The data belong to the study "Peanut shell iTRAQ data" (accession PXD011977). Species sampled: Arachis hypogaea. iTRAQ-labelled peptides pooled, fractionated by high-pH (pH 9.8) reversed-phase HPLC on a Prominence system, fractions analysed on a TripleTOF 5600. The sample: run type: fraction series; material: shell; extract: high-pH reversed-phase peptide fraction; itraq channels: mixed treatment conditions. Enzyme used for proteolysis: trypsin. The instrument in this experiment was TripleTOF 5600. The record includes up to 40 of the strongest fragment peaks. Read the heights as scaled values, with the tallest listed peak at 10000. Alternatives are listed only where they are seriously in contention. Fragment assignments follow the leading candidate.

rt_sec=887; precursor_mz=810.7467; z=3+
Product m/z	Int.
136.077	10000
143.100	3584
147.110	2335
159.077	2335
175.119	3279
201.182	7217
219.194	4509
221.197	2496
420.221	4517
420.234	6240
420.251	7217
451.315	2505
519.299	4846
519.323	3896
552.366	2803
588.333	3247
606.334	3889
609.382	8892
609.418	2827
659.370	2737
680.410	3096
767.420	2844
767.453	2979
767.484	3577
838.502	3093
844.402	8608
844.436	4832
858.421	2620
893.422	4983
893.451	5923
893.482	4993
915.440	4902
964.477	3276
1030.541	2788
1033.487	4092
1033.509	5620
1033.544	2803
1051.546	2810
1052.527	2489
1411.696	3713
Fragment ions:
451.315: y1
552.366: y2
609.382: y3
680.410: y4
767.453: y5
838.502: y6
420.234: b1
519.299: b2
606.334: b3
893.451: b6
964.477: b7
588.333: b3-H2O
659.370: b4-H2O
1033.509: b8-H2O
136.077: imm Y
Proposed peptides:
1. [iTRAQ8plex]-DVSATDASFSGSYASAGTK[iTRAQ8plex] (very strong, 99%)
Error: +0.5 ppm
Share of listed intensity explained: 41%
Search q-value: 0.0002